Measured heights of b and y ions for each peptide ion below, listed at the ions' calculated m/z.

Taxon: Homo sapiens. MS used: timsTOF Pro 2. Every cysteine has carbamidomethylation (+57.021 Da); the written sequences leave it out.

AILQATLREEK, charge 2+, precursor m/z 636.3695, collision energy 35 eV
276.155 / 0.15 <y2+>
298.213 / 0.10 <b3+>
405.198 / 0.12 <y3+>
426.271 / 0.17 <b4+>
497.308 / 0.14 <b5+>
561.299 / 0.23 <y4+>
598.356 / 0.13 <b6+>
674.383 / 0.33 <y5+>
711.440 / 0.13 <b7+>
775.431 / 0.57 <y6+>
846.468 / 1.00 <y7+>
867.541 / 0.16 <b8+>
974.527 / 0.92 <y8+>
996.584 / 0.10 <b9+>
1087.611 / 0.67 <y9+>
1125.626 / 0.05 <b10+>
1200.695 / 0.06 <y10+>

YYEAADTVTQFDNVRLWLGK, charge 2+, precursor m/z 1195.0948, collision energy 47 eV
616.382 / 0.38 <y5+>
985.594 / 0.61 <y8+>
1014.441 / 0.49 <b9+>
1247.690 / 0.48 <y10+>
1404.595 / 1.00 <b12+>
1476.796 / 0.45 <y12+>

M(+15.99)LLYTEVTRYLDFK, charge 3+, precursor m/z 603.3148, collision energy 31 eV
261.127 / 0.27 <b2+>
294.181 / 1.00 <y2+>
374.211 / 0.61 <b3+>
409.208 / 0.25 <y3+>
471.756 / 0.16 <y7++>
521.290 / 0.23 <y8++>
522.292 / 0.25 <y4+>
537.274 / 0.23 <b4+>
585.811 / 0.23 <y9++>
636.335 / 0.44 <y10++>
638.322 / 0.20 <b5+>
685.356 / 0.12 <y5+>
700.368 / 0.13 <b11++>
717.867 / 0.54 <y11++>
757.882 / 0.20 <b12++>
767.364 / 0.16 <b6+>
774.409 / 0.80 <y12++>
830.951 / 0.21 <y13++>
942.504 / 0.19 <y7+>
1041.573 / 0.06 <y8+>
1170.615 / 0.16 <y9+>
1271.663 / 0.11 <y10+>

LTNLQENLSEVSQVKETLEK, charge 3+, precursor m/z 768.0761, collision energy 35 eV
215.139 / 0.46 <b2+>
276.155 / 0.33 <y2+>
329.182 / 0.40 <b3+>
389.239 / 0.35 <y3+>
442.266 / 0.48 <b4+>
490.287 / 0.19 <y4+>
531.295 / 0.44 <y9++>
570.325 / 0.31 <b5+>
580.830 / 0.38 <y10++>
619.330 / 0.27 <y5+>
645.351 / 0.07 <y11++>
688.867 / 0.52 <y12++>
699.367 / 0.29 <b6+>
745.409 / 0.41 <y13++>
747.425 / 0.31 <y6+>
802.430 / 0.31 <y14++>
813.410 / 0.28 <b7+>
846.493 / 0.53 <y7+>
866.952 / 0.47 <y15++>
926.494 / 0.13 <b8+>
930.981 / 0.64 <y16++>
957.494 / 0.27 <b17++>
974.552 / 0.42 <y8+>
987.523 / 1.00 <y17++>
1044.545 / 0.96 <y18++>
1061.584 / 0.45 <y9+>
1095.068 / 0.36 <y19++>
1142.569 / 0.11 <b10+>
1160.652 / 0.28 <y10+>

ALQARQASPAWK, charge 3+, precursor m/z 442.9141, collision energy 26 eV
333.192 / 0.39 <y2+>
462.257 / 0.55 <b9++>
501.282 / 0.41 <y4+>
507.778 / 0.05 <y9++>
540.325 / 0.61 <b5+>
571.807 / 1.00 <y10++>
588.314 / 0.23 <y5+>
628.349 / 0.74 <y11++>
659.351 / 0.45 <y6+>
668.384 / 0.30 <b6+>
994.543 / 0.44 <b10+>

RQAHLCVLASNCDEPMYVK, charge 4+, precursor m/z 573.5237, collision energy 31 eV
246.181 / 0.27 <y2+>
303.677 / 0.45 <b5++>
319.173 / 0.55 <y5++>
356.204 / 0.30 <b3+>
383.693 / 0.37 <b6++>
383.694 / 0.50 <y6++>
409.245 / 0.26 <y3+>
433.227 / 1.00 <b7++>
489.769 / 0.61 <b8++>
493.263 / 0.24 <b4+>
525.287 / 0.45 <b9++>
540.285 / 0.18 <y4+>
568.803 / 0.28 <b10++>
606.347 / 0.40 <b5+>
637.338 / 0.35 <y5+>
705.840 / 0.24 <b12++>
766.378 / 0.25 <b6+>
766.380 / 0.22 <y6+>
865.446 / 0.12 <b7+>
881.407 / 0.25 <y7+>
978.530 / 0.11 <b8+>
1023.453 / 0.17 <b17++>
1041.438 / 0.23 <y8+>
1049.567 / 0.10 <b9+>
1155.481 / 0.07 <y9+>